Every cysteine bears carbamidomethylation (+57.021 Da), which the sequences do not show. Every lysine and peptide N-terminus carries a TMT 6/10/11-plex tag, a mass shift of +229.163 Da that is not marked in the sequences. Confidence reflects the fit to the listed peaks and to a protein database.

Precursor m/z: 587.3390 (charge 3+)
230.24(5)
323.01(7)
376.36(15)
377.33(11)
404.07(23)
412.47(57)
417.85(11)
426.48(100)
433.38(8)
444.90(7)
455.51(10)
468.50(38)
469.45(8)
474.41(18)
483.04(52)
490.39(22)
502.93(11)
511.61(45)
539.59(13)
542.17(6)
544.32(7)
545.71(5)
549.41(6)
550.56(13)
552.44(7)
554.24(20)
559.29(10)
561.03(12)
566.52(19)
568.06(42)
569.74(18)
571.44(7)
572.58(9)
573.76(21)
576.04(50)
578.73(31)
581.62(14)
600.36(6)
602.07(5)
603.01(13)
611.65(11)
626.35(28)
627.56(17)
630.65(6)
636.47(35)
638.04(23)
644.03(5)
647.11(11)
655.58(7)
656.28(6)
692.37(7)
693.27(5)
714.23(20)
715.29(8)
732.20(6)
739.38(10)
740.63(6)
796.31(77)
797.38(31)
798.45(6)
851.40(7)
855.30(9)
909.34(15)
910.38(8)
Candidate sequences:
1. ELQNHLGLSAPVPR | 0.99
PTMs: only the fixed ones; Formula: C75[13C]4H131N22[15N]O22; Intensity explained: 42%; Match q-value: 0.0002; Protein: Chromodomain-helicase-DNA-binding protein 9 (CHD9, Q3L8U1); Position in protein: 1567-1580; Protein's organism: Homo sapiens; Precursor neutral mass: 1758.995 Da
Ion assignments:
230.24(5) none
323.01(7) none
376.36(15) none
377.33(11) none
404.07(23) none
412.47(57) none
417.85(11) none
426.48(100) b5++
433.38(8) none
444.90(7) none
455.51(10) y9++
468.50(38) none
469.45(8) none
474.41(18) none
483.04(52) b6++
490.39(22) none
502.93(11) none
511.61(45) b7++
539.59(13) none
542.17(6) none
544.32(7) none
545.71(5) none
549.41(6) none
550.56(13) none
552.44(7) none
554.24(20) none
559.29(10) none
561.03(12) none
566.52(19) none
568.06(42) b8++
569.74(18) none
571.44(7) none
572.58(9) none
573.76(21) none
576.04(50) none
578.73(31) none
581.62(14) none
600.36(6) b3
602.07(5) none
603.01(13) none
611.65(11) b9++
626.35(28) y6
627.56(17) none
630.65(6) none
636.47(35) none
638.04(23) none
644.03(5) none
647.11(11) b10++
655.58(7) none
656.28(6) none
692.37(7) none
693.27(5) none
714.23(20) b4
715.29(8) b4 isotope
732.20(6) none
739.38(10) y7
740.63(6) none
796.31(77) y8
797.38(31) y8 isotope
798.45(6) none
851.40(7) b5
855.30(9) none
909.34(15) y9
910.38(8) y9 isotope

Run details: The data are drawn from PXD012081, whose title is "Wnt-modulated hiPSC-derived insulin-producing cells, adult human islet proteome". This sample is of Homo sapiens origin. Experimental condition: run type: fraction series; material: hiPSC-derived pancreatic endocrine cells and adult pancreatic islets (mixed in TMT pool); extract: basic pH reversed-phase peptide fraction. Proteolysis was carried out with trypsin. Instrument: Orbitrap Fusion; fragmentation: CID. The fragment scans are low resolution (about ±0.5 m/z).